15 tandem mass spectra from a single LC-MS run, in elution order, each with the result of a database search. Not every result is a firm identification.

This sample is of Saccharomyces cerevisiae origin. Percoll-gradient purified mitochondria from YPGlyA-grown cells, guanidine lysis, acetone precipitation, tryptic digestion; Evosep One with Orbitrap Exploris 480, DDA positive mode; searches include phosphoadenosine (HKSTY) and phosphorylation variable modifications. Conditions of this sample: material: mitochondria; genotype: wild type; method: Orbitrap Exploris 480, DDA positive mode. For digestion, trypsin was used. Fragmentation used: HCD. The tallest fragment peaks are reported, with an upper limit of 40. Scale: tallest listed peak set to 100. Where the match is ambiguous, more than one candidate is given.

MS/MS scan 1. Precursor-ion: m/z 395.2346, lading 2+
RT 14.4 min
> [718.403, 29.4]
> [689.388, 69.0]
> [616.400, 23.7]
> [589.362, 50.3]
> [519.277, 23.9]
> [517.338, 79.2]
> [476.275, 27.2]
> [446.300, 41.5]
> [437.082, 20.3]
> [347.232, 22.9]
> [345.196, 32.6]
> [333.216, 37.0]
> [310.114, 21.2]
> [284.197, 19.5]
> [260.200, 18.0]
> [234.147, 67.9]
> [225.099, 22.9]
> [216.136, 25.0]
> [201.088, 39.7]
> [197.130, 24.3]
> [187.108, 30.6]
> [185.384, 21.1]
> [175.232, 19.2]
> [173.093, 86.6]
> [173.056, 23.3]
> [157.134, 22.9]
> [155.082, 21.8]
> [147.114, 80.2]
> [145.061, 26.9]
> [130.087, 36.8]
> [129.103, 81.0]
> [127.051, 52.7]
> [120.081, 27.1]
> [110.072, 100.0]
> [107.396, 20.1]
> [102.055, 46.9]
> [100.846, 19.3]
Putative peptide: unknown

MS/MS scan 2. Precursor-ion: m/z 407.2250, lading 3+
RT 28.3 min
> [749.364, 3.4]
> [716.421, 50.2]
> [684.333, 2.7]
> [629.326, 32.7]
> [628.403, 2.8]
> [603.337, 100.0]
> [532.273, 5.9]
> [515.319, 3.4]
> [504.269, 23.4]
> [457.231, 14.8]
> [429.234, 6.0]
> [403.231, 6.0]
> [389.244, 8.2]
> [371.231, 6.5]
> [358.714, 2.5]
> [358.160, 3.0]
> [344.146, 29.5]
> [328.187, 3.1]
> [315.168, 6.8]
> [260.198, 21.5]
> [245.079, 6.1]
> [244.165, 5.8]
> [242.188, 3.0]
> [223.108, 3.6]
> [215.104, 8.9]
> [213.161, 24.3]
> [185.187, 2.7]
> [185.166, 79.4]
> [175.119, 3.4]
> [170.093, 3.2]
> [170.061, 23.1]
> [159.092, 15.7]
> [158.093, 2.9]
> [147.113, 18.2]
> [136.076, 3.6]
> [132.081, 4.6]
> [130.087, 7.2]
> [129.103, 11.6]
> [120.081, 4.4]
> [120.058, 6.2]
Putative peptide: no peptide assigned

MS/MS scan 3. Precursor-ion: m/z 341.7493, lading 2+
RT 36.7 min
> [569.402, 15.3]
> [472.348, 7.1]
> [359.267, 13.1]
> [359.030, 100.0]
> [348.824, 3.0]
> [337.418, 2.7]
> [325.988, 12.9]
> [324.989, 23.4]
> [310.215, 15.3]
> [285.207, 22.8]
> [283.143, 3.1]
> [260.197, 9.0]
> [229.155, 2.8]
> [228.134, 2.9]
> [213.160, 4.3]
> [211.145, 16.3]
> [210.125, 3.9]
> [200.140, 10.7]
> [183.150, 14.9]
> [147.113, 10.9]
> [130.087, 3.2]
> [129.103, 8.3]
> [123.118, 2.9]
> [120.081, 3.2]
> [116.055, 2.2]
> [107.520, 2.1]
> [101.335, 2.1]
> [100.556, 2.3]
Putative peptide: unknown

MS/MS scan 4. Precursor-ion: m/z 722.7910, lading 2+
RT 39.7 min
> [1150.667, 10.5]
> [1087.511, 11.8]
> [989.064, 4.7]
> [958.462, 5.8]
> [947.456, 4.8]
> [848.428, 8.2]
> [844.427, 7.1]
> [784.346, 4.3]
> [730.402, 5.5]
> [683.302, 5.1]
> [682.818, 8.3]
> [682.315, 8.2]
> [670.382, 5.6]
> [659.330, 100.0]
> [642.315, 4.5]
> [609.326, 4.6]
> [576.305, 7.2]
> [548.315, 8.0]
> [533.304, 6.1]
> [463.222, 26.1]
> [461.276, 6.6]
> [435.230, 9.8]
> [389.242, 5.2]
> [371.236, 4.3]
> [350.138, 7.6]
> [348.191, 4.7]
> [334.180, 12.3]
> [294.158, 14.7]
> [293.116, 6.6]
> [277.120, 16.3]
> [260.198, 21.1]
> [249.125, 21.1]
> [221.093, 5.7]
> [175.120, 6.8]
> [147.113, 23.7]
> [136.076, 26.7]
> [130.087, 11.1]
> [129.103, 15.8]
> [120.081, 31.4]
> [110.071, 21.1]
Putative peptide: not identified

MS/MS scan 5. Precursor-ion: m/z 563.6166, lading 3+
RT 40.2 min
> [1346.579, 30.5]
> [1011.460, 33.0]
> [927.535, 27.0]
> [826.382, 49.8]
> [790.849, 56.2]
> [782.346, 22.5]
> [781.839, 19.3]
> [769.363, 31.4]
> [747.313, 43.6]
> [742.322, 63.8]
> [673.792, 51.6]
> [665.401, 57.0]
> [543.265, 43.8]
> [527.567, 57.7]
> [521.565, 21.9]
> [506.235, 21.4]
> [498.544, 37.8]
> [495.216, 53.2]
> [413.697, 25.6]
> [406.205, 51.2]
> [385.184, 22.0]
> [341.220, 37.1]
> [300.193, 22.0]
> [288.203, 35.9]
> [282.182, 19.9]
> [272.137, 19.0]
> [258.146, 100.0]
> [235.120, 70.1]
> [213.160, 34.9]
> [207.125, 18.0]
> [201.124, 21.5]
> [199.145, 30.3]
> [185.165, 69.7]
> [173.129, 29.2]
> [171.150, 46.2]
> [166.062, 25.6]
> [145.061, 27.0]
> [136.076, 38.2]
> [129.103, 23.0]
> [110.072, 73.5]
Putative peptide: unknown
Some peaks fit a peptide that may have been co-isolated: SGLVLSLPHGYDGQGPEHSSGR, charge 4, m/z 563.28; its peaks: b2 145.061, b3 258.146, y4 406.205, y5 543.265, y7 769.363, y8 826.382, y10 1011.460, y13 1346.579

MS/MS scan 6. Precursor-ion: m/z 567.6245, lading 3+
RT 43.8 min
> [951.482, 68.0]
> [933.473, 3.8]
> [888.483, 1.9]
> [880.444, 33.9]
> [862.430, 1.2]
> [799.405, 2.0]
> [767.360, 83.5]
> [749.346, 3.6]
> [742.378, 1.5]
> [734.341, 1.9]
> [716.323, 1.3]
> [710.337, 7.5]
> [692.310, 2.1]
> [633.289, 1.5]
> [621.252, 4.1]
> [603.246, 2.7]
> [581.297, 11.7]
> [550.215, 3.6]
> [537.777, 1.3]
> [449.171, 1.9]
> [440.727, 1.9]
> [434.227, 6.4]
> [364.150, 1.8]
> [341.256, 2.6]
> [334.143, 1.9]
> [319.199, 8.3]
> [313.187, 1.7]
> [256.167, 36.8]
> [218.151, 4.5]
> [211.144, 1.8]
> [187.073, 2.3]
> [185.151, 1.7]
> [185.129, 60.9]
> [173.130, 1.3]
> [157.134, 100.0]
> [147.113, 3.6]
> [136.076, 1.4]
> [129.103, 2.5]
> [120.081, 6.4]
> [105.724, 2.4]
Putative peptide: unassigned

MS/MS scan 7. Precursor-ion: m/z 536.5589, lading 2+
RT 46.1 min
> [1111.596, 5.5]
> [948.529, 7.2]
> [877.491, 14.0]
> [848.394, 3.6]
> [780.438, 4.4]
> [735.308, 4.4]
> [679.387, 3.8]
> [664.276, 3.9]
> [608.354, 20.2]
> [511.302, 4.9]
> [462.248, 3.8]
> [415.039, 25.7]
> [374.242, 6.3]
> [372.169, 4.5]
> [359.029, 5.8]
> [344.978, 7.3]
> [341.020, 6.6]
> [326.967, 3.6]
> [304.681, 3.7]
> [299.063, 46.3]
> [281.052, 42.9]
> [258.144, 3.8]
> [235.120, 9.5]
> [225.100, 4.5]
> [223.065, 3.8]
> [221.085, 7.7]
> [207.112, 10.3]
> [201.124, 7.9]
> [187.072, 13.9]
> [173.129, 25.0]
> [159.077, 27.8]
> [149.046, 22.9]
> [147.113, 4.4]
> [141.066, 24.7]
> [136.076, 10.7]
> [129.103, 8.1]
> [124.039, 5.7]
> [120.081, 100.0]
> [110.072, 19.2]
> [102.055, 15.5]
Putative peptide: no reliable match
Some peaks fit a peptide that may have been co-isolated: GEFSLEFSHYAPTAPHVQK, charge 4, m/z 537.02; its peaks: y1 147.113, b2 187.072, y3 374.242, y4 511.302, y5 608.354, y6 679.387, y7 780.438, y8 877.491, y9 948.529, y10 1111.596

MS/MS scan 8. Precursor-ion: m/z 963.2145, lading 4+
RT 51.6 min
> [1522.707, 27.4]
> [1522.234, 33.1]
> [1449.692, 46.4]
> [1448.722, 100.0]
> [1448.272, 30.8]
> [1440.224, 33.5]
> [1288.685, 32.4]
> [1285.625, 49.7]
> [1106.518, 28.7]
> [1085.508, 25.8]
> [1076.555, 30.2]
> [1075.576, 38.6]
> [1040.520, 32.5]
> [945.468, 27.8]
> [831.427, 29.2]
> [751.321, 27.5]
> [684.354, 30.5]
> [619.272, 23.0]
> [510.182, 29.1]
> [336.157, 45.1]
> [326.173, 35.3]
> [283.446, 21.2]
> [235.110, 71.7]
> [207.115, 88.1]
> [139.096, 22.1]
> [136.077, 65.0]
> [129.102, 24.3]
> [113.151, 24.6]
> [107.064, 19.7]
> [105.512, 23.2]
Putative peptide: unassigned

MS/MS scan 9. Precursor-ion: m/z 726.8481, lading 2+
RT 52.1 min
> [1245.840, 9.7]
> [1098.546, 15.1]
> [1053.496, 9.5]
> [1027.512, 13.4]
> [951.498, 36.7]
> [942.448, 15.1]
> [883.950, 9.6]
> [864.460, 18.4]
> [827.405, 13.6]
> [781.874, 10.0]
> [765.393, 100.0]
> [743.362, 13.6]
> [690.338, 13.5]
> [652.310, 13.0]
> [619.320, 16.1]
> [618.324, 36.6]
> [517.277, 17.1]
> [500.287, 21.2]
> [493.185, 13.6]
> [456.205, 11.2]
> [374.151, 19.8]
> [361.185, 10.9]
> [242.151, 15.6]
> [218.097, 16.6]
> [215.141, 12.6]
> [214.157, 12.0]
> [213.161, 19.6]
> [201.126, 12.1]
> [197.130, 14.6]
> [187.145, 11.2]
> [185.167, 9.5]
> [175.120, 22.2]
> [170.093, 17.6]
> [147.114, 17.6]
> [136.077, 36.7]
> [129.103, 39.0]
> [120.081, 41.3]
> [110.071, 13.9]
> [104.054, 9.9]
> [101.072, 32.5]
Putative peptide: no confident match

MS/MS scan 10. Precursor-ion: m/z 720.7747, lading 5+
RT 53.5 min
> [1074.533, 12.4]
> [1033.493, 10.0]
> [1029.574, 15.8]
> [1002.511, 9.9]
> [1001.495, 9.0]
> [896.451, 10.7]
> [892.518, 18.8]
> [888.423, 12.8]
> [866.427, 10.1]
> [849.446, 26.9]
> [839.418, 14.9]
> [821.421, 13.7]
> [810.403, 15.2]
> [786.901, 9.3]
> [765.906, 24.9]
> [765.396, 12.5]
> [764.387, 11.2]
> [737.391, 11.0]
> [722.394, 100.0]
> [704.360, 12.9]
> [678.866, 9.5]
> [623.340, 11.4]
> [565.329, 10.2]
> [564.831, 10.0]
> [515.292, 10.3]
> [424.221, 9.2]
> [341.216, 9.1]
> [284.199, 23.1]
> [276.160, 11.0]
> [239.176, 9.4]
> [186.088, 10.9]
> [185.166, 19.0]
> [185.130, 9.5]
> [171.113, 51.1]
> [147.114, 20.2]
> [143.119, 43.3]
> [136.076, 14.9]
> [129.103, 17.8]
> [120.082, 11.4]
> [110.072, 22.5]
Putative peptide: VALVGDAAHTTHPLAGQGLNM[Oxidation]GQTDVHGLVYALEK
Estimated probability: 0.90
Ion assignments:
> [1074.533, 12.4] <unknown>
> [1033.493, 10.0] <unknown>
> [1029.574, 15.8] <y9>
> [1002.511, 9.9] <unknown>
> [1001.495, 9.0] <unknown>
> [896.451, 10.7] <unknown>
> [892.518, 18.8] <y8>
> [888.423, 12.8] <unknown>
> [866.427, 10.1] <unknown>
> [849.446, 26.9] <unknown>
> [839.418, 14.9] <unknown>
> [821.421, 13.7] <unknown>
> [810.403, 15.2] <unknown>
> [786.901, 9.3] <unknown>
> [765.906, 24.9] <unknown>
> [765.396, 12.5] <y14++>
> [764.387, 11.2] <unknown>
> [737.391, 11.0] <unknown>
> [722.394, 100.0] <y6>
> [704.360, 12.9] <unknown>
> [678.866, 9.5] <unknown>
> [623.340, 11.4] <y5>
> [565.329, 10.2] <y10++ iso1>
> [564.831, 10.0] <y10++>
> [515.292, 10.3] <y9++>
> [424.221, 9.2] <b13+++>
> [341.216, 9.1] <unknown>
> [284.199, 23.1] <b3>
> [276.160, 11.0] <y2>
> [239.176, 9.4] <unknown>
> [186.088, 10.9] <int(GQ)>
> [185.166, 19.0] <unknown>
> [185.130, 9.5] <int(AL)>
> [171.113, 51.1] <b2>
> [147.114, 20.2] <y1>
> [143.119, 43.3] <a2>
> [136.076, 14.9] <imm. Y>
> [129.103, 17.8] <y1-H2O>
> [120.082, 11.4] <unknown>
> [110.072, 22.5] <imm. H>

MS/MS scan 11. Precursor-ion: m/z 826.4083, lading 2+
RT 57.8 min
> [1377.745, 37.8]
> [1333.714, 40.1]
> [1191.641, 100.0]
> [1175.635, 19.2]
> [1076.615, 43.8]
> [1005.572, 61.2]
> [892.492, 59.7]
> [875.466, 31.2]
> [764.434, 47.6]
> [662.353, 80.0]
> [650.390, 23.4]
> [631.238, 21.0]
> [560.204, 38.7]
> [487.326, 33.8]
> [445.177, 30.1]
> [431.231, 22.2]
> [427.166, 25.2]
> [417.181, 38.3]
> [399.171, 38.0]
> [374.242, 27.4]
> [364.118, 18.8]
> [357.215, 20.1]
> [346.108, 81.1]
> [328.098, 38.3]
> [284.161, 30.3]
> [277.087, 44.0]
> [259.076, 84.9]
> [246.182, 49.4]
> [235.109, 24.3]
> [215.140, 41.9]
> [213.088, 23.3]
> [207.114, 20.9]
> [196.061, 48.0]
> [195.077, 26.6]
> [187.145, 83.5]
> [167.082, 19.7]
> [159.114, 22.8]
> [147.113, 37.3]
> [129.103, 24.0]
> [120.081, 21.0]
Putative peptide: no confident match

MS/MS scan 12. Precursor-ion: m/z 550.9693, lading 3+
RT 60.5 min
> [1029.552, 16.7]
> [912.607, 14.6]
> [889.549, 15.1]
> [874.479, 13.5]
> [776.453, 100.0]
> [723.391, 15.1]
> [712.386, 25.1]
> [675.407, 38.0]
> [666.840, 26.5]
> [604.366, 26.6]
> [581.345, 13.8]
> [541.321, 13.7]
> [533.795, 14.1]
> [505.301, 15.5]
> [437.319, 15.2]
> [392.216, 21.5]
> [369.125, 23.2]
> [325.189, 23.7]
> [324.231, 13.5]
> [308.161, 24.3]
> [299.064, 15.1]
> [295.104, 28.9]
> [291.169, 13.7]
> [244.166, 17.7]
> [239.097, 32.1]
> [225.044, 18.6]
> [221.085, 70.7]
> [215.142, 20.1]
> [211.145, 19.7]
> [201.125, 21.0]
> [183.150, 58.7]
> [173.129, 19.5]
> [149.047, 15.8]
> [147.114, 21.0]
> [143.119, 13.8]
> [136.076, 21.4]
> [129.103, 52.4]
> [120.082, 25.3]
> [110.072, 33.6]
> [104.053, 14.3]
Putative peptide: none found

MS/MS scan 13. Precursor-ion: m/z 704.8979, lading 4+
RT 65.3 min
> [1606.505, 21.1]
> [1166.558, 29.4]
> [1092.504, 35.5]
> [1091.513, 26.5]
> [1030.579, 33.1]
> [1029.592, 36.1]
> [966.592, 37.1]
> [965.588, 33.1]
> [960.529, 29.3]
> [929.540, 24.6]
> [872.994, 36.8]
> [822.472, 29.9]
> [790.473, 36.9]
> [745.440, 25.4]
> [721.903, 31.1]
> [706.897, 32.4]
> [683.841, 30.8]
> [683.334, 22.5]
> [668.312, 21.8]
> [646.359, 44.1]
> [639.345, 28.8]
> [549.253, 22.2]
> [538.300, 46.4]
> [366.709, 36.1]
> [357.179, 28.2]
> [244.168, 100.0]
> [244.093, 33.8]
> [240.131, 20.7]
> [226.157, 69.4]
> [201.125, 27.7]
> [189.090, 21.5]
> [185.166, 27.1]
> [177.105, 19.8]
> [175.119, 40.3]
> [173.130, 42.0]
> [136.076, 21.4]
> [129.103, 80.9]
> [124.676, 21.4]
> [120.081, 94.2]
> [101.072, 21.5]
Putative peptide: KEQLFVSQLTSITSPKPSLPM[Oxidation]SLLR
Estimated probability: 0.90
Ion assignments:
> [1606.505, 21.1] <unknown>
> [1166.558, 29.4] <unknown>
> [1092.504, 35.5] <unknown>
> [1091.513, 26.5] <unknown>
> [1030.579, 33.1] <unknown>
> [1029.592, 36.1] <y9>
> [966.592, 37.1] <y9-CH4SO iso1>
> [965.588, 33.1] <y9-CH4SO>
> [960.529, 29.3] <b8>
> [929.540, 24.6] <unknown>
> [872.994, 36.8] <unknown>
> [822.472, 29.9] <unknown>
> [790.473, 36.9] <unknown>
> [745.440, 25.4] <unknown>
> [721.903, 31.1] <y13++>
> [706.897, 32.4] <unknown>
> [683.841, 30.8] <unknown>
> [683.334, 22.5] <unknown>
> [668.312, 21.8] <unknown>
> [646.359, 44.1] <b5>
> [639.345, 28.8] <unknown>
> [549.253, 22.2] <unknown>
> [538.300, 46.4] <unknown>
> [366.709, 36.1] <y6++>
> [357.179, 28.2] <unknown>
> [244.168, 100.0] <unknown>
> [244.093, 33.8] <unknown>
> [240.131, 20.7] <b2-H2O>
> [226.157, 69.4] <unknown>
> [201.125, 27.7] <unknown>
> [189.090, 21.5] <unknown>
> [185.166, 27.1] <unknown>
> [177.105, 19.8] <unknown>
> [175.119, 40.3] <y1>
> [173.130, 42.0] <unknown>
> [136.076, 21.4] <unknown>
> [129.103, 80.9] <unknown>
> [124.676, 21.4] <unknown>
> [120.081, 94.2] <imm. F>
> [101.072, 21.5] <imm. Q>

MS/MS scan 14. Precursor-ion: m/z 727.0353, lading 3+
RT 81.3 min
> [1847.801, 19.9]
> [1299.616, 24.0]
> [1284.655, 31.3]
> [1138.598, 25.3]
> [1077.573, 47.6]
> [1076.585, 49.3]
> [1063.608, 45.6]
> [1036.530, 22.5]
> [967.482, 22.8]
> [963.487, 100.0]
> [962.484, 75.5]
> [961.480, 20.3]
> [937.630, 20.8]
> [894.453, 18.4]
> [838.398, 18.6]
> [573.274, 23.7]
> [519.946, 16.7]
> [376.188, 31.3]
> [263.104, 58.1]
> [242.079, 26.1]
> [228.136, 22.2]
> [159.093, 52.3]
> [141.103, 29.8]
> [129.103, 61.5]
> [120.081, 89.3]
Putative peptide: DRYNPQLSELYAQPKNDK
Estimated probability: 0.60
Alternative assignments: anything else (confidence 0.40)
Ion assignments:
> [1847.801, 19.9] <unknown>
> [1299.616, 24.0] <unknown>
> [1284.655, 31.3] <unknown>
> [1138.598, 25.3] <unknown>
> [1077.573, 47.6] <unknown>
> [1076.585, 49.3] <y9>
> [1063.608, 45.6] <unknown>
> [1036.530, 22.5] <unknown>
> [967.482, 22.8] <unknown>
> [963.487, 100.0] <y8>
> [962.484, 75.5] <unknown>
> [961.480, 20.3] <unknown>
> [937.630, 20.8] <unknown>
> [894.453, 18.4] <unknown>
> [838.398, 18.6] <b14++>
> [573.274, 23.7] <unknown>
> [519.946, 16.7] <unknown>
> [376.188, 31.3] <y3>
> [263.104, 58.1] <unknown>
> [242.079, 26.1] <unknown>
> [228.136, 22.2] <unknown>
> [159.093, 52.3] <unknown>
> [141.103, 29.8] <unknown>
> [129.103, 61.5] <y1-H2O>
> [120.081, 89.3] <unknown>

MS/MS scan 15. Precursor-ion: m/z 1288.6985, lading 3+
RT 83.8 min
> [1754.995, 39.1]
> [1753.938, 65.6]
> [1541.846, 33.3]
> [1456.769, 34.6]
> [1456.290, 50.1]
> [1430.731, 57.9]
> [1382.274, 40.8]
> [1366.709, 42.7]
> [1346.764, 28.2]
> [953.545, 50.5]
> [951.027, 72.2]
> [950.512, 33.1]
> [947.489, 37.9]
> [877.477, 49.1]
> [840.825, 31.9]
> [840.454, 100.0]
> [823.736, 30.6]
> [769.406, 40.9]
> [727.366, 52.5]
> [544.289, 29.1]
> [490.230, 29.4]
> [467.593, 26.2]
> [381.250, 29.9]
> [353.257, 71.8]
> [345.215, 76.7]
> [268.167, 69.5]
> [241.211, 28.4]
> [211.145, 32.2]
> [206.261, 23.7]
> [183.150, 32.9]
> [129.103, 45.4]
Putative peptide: no peptide assigned